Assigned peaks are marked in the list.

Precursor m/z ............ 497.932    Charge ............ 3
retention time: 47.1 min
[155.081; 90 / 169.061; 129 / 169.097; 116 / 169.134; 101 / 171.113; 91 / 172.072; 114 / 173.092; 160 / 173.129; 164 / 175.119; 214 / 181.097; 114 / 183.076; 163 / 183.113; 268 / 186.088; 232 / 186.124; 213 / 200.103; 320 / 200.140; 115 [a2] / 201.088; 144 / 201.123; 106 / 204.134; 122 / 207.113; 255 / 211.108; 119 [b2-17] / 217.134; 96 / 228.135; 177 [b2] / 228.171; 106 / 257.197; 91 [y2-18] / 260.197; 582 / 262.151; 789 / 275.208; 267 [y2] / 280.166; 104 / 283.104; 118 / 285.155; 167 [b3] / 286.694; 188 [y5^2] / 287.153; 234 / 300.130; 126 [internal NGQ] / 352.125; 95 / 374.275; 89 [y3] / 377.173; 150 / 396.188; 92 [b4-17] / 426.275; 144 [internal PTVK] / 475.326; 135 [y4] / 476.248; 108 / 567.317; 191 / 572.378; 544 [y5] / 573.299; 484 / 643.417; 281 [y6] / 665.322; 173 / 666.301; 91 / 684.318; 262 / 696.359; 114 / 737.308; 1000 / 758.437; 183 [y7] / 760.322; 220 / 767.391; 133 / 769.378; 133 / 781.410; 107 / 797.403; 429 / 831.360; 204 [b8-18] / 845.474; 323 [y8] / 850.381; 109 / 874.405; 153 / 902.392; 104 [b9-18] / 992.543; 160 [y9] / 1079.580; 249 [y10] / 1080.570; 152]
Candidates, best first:
#1 LNGQSFSDAPTVKK [0.99]
Mods: none
Elemental formula: C65H106N18O22
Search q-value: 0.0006

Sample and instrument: The protease here was trypsin. Acquired on Q Exactive.